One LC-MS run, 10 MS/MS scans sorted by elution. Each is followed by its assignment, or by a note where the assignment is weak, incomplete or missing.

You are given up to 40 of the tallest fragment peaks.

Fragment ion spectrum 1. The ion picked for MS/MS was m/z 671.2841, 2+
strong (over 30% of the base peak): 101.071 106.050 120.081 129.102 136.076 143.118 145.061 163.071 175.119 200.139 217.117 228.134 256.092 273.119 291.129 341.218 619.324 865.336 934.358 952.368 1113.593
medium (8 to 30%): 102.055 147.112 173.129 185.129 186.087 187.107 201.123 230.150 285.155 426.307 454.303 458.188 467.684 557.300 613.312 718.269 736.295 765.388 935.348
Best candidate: FPSASDMESVQGS [99%]
What each peak is: 934.358 -> b9-H2O; 273.119 -> y3-H2O; 101.071 -> imm Q; 120.081 -> imm F; 145.061 -> y2-H2O; 291.129 -> y3; 163.071 -> y2; 106.050 -> y1; 952.368 -> b9; 865.336 -> b8; 458.188 -> internal PSASD; 102.055 -> imm E; 736.295 -> b7; 285.155 -> internal VQG

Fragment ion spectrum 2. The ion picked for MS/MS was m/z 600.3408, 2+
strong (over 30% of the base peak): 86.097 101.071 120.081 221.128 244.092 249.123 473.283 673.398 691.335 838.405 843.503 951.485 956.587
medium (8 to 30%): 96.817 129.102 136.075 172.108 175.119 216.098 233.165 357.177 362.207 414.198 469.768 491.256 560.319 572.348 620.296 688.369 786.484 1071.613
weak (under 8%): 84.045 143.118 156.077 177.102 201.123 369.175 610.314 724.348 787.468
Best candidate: (cam)-ADLGLTVGQIR [85%]
What each peak is: 244.092 -> b2; 843.503 -> y8; 673.398 -> y6; 101.071 -> a1; 86.097 -> imm L/I; 956.587 -> y9; 473.283 -> y4; 216.098 -> a2; 414.198 -> b4; 572.348 -> y5; 786.484 -> y7; 175.119 -> y1; 357.177 -> b3; 1071.613 -> y10; 84.045 -> imm Q-NH3; 201.123 -> internal TV; 610.314 -> b6-H2O

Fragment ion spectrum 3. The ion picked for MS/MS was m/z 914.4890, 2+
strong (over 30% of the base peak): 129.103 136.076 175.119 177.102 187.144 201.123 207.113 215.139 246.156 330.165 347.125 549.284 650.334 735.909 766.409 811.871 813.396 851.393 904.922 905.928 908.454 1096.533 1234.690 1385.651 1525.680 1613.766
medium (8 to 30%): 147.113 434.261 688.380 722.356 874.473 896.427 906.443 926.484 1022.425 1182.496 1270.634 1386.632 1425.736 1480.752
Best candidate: VAADYERPLEVIAPGAR picked at isotope +1 [55%]
What each peak is: 175.119 -> y1; 735.909 -> y13 2+; 246.156 -> y2; 136.076 -> imm Y

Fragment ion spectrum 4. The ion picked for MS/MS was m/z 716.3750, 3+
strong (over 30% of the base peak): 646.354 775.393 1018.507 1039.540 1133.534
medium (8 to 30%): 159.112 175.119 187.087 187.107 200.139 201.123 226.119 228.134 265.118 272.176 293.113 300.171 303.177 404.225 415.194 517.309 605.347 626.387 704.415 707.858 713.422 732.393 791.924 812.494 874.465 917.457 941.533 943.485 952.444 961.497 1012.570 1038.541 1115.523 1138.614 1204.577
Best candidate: DKGLLVSVEAN(deam)GSVEEITQR picked at isotope +2 [90%]
What each peak is: 1133.534 -> y10; 775.393 -> y6; 1018.507 -> y9; 646.354 -> y5; 404.225 -> y3; 175.119 -> y1; 626.387 -> b6; 517.309 -> y4; 874.465 -> y7; 1115.523 -> y10-H2O; 159.112 -> internal VS-CO; 1204.577 -> y11; 941.533 -> b9; 187.107 -> internal VS; 961.497 -> y8; 713.422 -> b7; 1012.570 -> b10; 303.177 -> y2; 812.494 -> b8; 943.485 -> y8-H2O; 226.119 -> b2-H2O

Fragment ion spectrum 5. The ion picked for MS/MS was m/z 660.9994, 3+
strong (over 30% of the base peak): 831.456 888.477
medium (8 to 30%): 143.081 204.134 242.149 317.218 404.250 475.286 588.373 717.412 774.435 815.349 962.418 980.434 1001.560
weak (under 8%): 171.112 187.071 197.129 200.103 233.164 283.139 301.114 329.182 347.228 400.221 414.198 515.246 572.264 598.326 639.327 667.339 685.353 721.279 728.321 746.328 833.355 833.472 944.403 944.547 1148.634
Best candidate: no reliable match

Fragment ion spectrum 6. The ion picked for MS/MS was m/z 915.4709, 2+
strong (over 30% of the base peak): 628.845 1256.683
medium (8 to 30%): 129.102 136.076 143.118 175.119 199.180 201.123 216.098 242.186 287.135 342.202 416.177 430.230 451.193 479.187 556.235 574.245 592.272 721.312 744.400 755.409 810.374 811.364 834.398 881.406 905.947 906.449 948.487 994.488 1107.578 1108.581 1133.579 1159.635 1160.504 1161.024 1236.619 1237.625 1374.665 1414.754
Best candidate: (cam)-SAAEGTPPGELSSLLTSR [35%]
What each peak is: 1256.683 -> y12; 628.845 -> y12 2+; 216.098 -> b2; 287.135 -> b3; 175.119 -> y1; 416.177 -> b4; 556.235 -> b6-H2O; 1159.635 -> y11; 1414.754 -> y14; 574.245 -> b6

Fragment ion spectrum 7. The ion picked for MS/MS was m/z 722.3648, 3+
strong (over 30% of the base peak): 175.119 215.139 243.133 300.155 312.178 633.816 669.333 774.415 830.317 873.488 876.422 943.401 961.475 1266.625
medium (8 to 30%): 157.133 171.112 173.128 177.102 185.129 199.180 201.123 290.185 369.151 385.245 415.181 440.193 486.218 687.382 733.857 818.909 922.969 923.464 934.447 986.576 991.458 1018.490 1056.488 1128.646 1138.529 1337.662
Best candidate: LEGLN(deam)GLEAPLLIC(cam)NEDHR picked at isotope +1 [90%]
What each peak is: 1266.625 -> y10; 300.155 -> b3; 215.139 -> a2; 243.133 -> b2; 830.317 -> y6; 312.178 -> y2; 943.401 -> y7; 876.422 -> y15 2+; 633.816 -> y10 2+; 175.119 -> y1; 669.333 -> y11 2+; 961.475 -> y17 2+; 1056.488 -> y8; 1337.662 -> y11; 733.857 -> y12 2+; 818.909 -> y14 2+; 415.181 -> internal EGLN(deam); 171.112 -> internal GL

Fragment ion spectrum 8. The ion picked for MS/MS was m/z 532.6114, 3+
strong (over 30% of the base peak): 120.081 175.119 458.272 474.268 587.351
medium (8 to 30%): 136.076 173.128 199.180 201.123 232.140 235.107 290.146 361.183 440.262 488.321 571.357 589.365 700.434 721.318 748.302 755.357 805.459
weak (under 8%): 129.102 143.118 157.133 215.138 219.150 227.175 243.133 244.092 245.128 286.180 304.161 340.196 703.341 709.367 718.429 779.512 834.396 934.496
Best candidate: YQGLGNDFLILEGR picked at isotope +1 [85%]
What each peak is: 120.081 -> imm F; 474.268 -> y4; 587.351 -> y5; 175.119 -> y1; 136.076 -> imm Y; 700.434 -> y6; 232.140 -> y2; 361.183 -> y3; 199.180 -> internal LI-CO; 215.138 -> internal LE-CO; 227.175 -> internal LI; 243.133 -> internal LE

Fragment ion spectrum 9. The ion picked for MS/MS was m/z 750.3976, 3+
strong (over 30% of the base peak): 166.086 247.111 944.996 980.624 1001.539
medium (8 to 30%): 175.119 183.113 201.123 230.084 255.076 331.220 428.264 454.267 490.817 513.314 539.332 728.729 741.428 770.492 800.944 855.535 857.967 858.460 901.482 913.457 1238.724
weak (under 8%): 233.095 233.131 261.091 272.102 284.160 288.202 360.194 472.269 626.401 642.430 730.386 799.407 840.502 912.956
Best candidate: VM(ox)LSSNPELLQLYQAVDRR picked at isotope +1 [90%]
What each peak is: 1001.539 -> y17 2+; 944.996 -> y16 2+; 247.111 -> b2; 800.944 -> y13 2+; 901.482 -> y15 2+; 175.119 -> y1; 728.729 -> precursor-CH4SO 3+; 331.220 -> y2; 183.113 -> b2-CH4SO; 201.123 -> internal LS; 857.967 -> y14 2+; 360.194 -> b3

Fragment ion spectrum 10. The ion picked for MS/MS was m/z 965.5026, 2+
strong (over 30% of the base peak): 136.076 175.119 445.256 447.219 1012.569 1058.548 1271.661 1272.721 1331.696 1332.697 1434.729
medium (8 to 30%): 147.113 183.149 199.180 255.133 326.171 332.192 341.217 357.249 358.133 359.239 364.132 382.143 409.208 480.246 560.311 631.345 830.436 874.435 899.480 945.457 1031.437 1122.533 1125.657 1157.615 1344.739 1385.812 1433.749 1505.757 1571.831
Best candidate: NDQGELFILQDGIEPLK picked at isotope +1 [99%]
What each peak is: 1012.569 -> y9; 1272.721 -> y11; 1125.657 -> y10; 357.249 -> y3; 899.480 -> y8; 1385.812 -> y12; 147.113 -> y1; 358.133 -> b3

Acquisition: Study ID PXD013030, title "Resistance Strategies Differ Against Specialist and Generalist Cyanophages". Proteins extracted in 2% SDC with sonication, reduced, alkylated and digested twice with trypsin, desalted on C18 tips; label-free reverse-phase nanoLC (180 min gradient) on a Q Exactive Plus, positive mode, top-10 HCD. Sample conditions: organism: Synechococcus; treatment: cyanophage infection. Cleavage enzyme: trypsin. Ions fragmented via HCD.